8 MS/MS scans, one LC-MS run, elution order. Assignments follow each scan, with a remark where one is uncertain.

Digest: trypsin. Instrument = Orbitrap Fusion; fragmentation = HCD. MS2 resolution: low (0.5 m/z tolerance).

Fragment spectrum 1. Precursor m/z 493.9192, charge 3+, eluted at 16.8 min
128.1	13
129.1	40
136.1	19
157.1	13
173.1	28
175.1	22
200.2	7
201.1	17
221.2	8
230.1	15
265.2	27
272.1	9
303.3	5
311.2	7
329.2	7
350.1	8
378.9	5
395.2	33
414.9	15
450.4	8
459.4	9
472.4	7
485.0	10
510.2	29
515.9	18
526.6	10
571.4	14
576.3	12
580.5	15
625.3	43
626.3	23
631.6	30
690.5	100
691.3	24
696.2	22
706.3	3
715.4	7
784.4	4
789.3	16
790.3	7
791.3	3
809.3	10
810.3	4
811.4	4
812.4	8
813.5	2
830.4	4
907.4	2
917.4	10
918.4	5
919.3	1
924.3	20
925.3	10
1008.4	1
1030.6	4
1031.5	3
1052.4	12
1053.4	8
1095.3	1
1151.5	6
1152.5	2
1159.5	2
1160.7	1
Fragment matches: 175.1 y1 +R | 395.2 y3 +GY | 510.2 y4 +D | 625.3 y5 +N[Deamidated] | 696.2 y6 +A | 809.3 y7 +L | 924.3 y8 +D | 1052.4 y9 +K | 526.6 y9^2 | 1151.5 y10 +V | 576.3 y10^2 | 690.5 y12^2 +TQ | 201.1 b2 +VT | 329.2 b3 +Q | 784.4 b7 | 157.1 y1-H2O | 311.2 b3-H2O | 173.1 a2 | 136.1 immonium Y | 626.3 y5 iso1 | 810.3 y7 iso1 | 925.3 y8 iso1 | 1053.4 y9 iso1 | 1152.5 y10 iso1
What it could be:
#1 VTQVKDLAN[Deamidated]DGYR 99%
Modifications: deamidation on N9
Chemical formula: C63H102N18O23
Intensity explained: 55%

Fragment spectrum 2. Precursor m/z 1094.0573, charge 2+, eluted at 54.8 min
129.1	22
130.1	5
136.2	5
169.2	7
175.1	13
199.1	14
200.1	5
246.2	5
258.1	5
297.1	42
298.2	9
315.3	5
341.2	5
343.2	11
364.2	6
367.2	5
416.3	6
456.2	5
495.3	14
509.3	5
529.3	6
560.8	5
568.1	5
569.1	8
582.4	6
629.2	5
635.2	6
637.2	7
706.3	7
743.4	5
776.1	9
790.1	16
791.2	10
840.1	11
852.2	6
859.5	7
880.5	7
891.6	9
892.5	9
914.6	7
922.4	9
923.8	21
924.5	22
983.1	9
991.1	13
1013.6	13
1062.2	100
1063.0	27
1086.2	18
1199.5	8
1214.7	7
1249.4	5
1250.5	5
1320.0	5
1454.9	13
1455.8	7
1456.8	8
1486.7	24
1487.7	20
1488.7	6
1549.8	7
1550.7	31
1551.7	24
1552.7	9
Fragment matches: 175.1 y1 +R | 246.2 y2 +A | 416.3 y4 +GL | 529.3 y5 +I | 922.4 y8 +YMV | 1249.4 y11 +PN[Deamidated]D | 1550.7 y14 +PM[Oxidation]G | 776.1 y14^2 | 840.1 y15^2 +K | 923.8 y17^2 +PA | 509.3 b6 | 637.2 b7 +K | 706.3 a8 | 136.2 immonium Y | 1551.7 y14 iso1
What it could be:
#1 AAPTPAKPM[Oxidation]GPN[Deamidated]DYMVIGLAR 40%
#2 AAPTPAKPMGPN[Deamidated]DYM[Oxidation]VIGLAR 30%
#3 AAPTPAKPM[Oxidation]GPNDYMVIGLAR with an M+1 precursor 10%

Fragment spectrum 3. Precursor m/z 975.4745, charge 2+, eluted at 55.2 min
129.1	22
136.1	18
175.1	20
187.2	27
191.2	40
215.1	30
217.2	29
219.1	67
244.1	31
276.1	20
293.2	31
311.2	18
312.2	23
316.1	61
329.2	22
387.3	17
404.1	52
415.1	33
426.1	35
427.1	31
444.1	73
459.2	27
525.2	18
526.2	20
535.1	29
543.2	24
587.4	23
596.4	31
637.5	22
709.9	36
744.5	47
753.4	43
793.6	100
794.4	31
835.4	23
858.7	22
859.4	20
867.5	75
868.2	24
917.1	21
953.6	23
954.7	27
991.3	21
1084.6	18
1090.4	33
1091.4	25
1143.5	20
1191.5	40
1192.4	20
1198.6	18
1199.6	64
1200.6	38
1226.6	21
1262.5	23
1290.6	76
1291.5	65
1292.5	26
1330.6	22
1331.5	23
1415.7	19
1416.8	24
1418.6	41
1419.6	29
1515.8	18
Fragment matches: 217.2 y2 +VV | 1415.7 y13 | 219.1 b2 +M[Oxidation]A | 276.1 b3 +G | 404.1 b4 +Q | 535.1 b5 +M | 835.4 b8 +GNE | 991.3 b9 +R | 1090.4 b10 +V | 1191.5 b11 +T | 596.4 b11^2 | 1290.6 b12 +V | 1418.6 b13 +Q | 709.9 b13^2 | 753.4 b14^2 +S | 867.5 b16^2 +LD | 917.1 b17^2 +V | 1226.6 y11-H2O | 191.2 a2 | 1262.5 a12 | 1091.4 b10 iso1 | 1192.4 b11 iso1 | 1291.5 b12 iso1 | 1419.6 b13 iso1
What it could be:
#1 M[Oxidation]AGQMGNERVTVQSLDVV 99%
Modifications: oxidation on M1
Chemical formula: C79H136N24O29S2
Intensity explained: 42%
Cleavage: one end was not made by the enzyme

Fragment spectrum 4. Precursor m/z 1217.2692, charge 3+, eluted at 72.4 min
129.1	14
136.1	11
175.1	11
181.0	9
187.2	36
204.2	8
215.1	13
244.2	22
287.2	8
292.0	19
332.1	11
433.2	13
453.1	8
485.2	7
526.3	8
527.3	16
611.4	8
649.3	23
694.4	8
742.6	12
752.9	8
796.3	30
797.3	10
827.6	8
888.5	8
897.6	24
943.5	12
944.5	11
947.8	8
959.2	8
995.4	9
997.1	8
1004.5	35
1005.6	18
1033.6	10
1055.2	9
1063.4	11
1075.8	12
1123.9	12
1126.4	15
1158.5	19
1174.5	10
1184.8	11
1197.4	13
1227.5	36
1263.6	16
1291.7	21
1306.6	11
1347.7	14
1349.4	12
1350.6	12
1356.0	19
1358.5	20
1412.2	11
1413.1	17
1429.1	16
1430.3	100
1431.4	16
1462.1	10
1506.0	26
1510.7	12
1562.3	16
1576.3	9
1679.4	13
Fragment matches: 244.2 y2 +PK | 527.3 y4 +PW | 485.2 y8^2 | 1227.5 y21^2 | 1291.7 y22^2 +K | 1356.0 y23^2 +E | 1413.1 y24^2 +L | 1506.0 y26^2 +SV | 1004.5 y26^3 | 1679.4 y29^2 +YAL | 292.0 b2 +YQ | 526.3 b4 +YA | 129.1 y1-H2O | 796.3 y7-NH3 | 611.4 a5 | 1510.7 a13 | 1462.1 b25^2 or y25^2 | 136.1 immonium Y | 797.3 y7-NH3 iso1
What it could be:
#1 YQYALSVLEKPMDFTGNDTYN[Deamidated]LDRSKAPWPK with an M+1 precursor 70%
#2 YQYALSVLEKPMDFTGN[Deamidated]DTYNLDRSKAPWPK with an M+1 precursor 15%

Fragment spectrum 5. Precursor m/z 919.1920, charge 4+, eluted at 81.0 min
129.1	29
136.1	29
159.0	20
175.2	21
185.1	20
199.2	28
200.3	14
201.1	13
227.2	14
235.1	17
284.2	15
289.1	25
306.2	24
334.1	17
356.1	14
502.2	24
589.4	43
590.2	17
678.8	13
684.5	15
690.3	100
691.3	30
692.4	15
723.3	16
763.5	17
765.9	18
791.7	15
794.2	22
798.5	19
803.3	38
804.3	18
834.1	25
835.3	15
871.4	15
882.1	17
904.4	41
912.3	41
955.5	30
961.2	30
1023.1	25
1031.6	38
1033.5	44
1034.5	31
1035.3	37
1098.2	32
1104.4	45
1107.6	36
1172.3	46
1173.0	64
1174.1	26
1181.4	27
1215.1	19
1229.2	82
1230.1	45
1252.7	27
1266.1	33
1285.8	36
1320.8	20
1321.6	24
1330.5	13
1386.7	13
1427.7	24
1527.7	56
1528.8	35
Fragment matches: 175.2 y1 +R | 289.1 y2 +N | 502.2 y4 +NV | 589.4 y5 +S | 690.3 y6 +T | 803.3 y7 +L | 904.4 y8 +T | 1033.5 y9 +E | 1330.5 y12 +IIA | 129.1 b3^2 +AKG | 798.5 b15^2 | 1035.3 b20^2 | 1172.3 b23^2 +GSM | 1229.2 b24^2 +I | 1285.8 b25^2 +I | 1321.6 b26^2 +A | 1104.4 y10 or y21^2 | 136.1 immonium Y | 590.2 y5 iso1 | 691.3 y6 iso1 | 804.3 y7 iso1 | 1034.5 y9 iso1
What it could be:
#1 AKGGGDETFVQGRYEGFGPN[Deamidated]GSMIIAETLTSNVNR 80%

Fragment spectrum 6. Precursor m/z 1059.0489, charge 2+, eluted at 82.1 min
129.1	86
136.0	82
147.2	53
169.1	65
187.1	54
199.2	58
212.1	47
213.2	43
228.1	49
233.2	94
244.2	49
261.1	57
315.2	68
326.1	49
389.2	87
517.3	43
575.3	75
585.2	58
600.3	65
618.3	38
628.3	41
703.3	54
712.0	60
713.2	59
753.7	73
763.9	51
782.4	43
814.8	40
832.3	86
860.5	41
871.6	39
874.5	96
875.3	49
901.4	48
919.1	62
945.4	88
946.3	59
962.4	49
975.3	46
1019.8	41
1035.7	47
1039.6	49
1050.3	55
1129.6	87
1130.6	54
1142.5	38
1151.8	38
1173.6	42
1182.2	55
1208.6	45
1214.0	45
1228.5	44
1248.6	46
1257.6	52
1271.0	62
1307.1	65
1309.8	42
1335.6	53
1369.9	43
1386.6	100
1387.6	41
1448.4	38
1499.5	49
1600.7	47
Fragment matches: 575.3 y5 | 703.3 y6 +Q | 832.3 y7 +E | 945.4 y8 +L | 1129.6 y10 +AL | 1257.6 y11 +Q | 1386.6 y12 +E | 1600.7 y14 +TI | 261.1 b2 +M[Oxidation]L | 389.2 b3 +Q | 517.3 b4 +Q | 618.3 b5 +T | 860.5 b7 +IE | 233.2 a2 | 1050.3 precursor-H2O^2 | 946.3 y8 iso1 | 1130.6 y10 iso1 | 1387.6 y12 iso1
What it could be:
#1 M[Oxidation]LQQTIEQALLEQGRITE 99%
Modifications: oxidation on M1
Chemical formula: C89H153N25O32S
Intensity explained: 32%
Cleavage: one end was not made by the enzyme

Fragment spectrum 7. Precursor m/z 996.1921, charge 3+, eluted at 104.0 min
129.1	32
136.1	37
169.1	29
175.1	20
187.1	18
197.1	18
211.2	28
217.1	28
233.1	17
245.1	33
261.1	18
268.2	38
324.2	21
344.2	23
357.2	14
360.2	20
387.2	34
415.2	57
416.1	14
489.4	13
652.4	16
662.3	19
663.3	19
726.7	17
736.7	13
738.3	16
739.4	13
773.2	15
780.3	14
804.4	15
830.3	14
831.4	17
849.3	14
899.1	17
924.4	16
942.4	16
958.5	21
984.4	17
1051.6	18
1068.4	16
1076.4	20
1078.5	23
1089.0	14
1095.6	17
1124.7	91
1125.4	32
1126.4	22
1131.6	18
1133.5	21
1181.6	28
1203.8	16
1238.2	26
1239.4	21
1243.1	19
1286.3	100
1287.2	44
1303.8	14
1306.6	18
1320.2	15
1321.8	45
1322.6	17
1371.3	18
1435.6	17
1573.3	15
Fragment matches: 780.3 y6 | 1078.5 y9 +NAI | 1306.6 y11 +DI | 1435.6 y12 +E | 1076.4 y18^2 | 1124.7 y19^2 +P | 1181.6 y20^2 +I | 1286.3 y22^2 +PL | 1371.3 y24^2 +VA | 245.1 b2 +FP | 344.2 b3 +V | 415.2 b4 +A | 738.3 b7 +PLI | 1095.6 b10 +PYP | 129.1 y1-H2O | 1303.8 b12-H2O | 217.1 a2 | 387.2 a4 | 1321.8 b12 or y23^2 | 136.1 immonium Y | 416.1 b4 iso1
What it could be:
#1 FPVAPLIPYPLITKEDINAIEMEEDK with an M+1 precursor 90%
Modifications: none
Chemical formula: C138H217N29O42S
Intensity explained: 45%
Source protein: RNA-binding protein 25 (Rbm25, B2RY56)

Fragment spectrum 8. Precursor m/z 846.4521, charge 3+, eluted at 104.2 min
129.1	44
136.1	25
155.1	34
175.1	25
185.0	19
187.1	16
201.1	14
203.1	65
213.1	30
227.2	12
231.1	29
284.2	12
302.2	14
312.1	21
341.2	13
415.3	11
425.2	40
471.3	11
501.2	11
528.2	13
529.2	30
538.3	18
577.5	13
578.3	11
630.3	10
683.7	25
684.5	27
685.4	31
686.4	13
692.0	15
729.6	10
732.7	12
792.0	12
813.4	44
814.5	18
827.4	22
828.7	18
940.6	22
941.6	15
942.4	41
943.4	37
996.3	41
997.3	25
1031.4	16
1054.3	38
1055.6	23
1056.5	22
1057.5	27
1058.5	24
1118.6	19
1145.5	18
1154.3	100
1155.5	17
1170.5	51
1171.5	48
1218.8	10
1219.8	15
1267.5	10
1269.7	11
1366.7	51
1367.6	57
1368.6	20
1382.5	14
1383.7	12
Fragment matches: 175.1 y1 +R | 425.2 y3 +HL | 538.3 y4 +I | 685.4 y5 +F | 813.4 y6 +Q | 942.4 y7 +E | 1055.6 y8 +L | 1269.7 y10 +DV | 1366.7 y11 +P | 683.7 y11^2 | 996.3 y17^2 | 1118.6 y19^2 +EN[Deamidated] | 231.1 b2 +VM | 302.2 b3 +A | 1057.5 b10 | 529.2 b10^2 | 1170.5 b11 +L | 1267.5 b12 +P | 1382.5 b13 +D | 692.0 b13^2 | 203.1 a2 | 213.1 b2-H2O or y3^2 | 528.2 y8^2 or b5-H2O | 686.4 y5 iso1 | 814.5 y6 iso1 | 1383.7 b13 iso1
What it could be:
#1 VMAEN[Deamidated]GRLNALPDVLEQFIHLR with an M+1 precursor 85%
Modifications: deamidation on N5
Chemical formula: C112H182N32O33S
Intensity explained: 45%